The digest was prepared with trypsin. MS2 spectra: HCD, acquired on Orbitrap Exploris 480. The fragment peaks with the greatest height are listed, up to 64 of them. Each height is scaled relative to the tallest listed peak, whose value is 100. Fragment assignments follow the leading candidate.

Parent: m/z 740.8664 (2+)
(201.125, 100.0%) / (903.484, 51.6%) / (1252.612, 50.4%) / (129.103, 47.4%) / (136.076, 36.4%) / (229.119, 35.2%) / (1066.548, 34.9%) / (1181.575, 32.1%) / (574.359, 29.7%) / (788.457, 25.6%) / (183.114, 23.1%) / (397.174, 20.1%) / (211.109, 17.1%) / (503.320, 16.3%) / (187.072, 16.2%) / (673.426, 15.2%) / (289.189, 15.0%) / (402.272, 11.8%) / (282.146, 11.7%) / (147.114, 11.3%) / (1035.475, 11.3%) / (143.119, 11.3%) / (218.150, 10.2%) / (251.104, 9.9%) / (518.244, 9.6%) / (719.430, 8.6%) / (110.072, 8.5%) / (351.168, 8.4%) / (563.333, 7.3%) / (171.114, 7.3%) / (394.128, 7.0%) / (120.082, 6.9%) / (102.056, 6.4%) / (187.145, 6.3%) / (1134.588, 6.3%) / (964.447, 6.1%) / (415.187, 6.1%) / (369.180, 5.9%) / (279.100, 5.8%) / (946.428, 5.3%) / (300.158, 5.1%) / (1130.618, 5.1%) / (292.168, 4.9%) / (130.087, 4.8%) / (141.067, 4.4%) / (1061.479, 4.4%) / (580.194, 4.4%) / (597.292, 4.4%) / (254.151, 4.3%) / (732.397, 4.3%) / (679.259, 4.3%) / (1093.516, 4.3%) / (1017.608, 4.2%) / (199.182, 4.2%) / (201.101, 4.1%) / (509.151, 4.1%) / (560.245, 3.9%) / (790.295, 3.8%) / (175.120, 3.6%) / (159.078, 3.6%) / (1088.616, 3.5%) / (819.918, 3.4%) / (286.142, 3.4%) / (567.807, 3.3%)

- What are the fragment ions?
  147.114 y1 +K, 218.150 y2 +A, 289.189 y3 +A, 402.272 y4 +L, 503.320 y5 +T, 574.359 y6 +A, 673.426 y7 +V, 788.457 y8 +D, 903.484 y9 +D, 1066.548 y10 +Y, 1181.575 y11 +D, 1252.612 y12 +A, 229.119 b2 +EV, 300.158 b3 +A, 415.187 b4 +D, 129.103 y1-H2O, 130.087 y1-NH3, 211.109 b2-H2O, 282.146 b3-H2O, 397.174 b4-H2O, 560.245 b5-H2O, 790.295 b7-H2O, 102.056 a1, 201.125 a2, 143.119 int(VA-CO), 159.078 int(AD-CO), 171.114 int(VA), 187.072 int(AD), 251.104 int(DY-CO), 279.100 int(DY), 286.142 int(VAD), 394.128 int(DYD), 509.151 int(DYDD), 136.076 imm(Y)

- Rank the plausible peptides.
  EVADYDDVATLAAK, secure, 99%

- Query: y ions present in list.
  y1, y2, y3, y4, y5, y6, y7, y8, y9, y10, y11 and y12.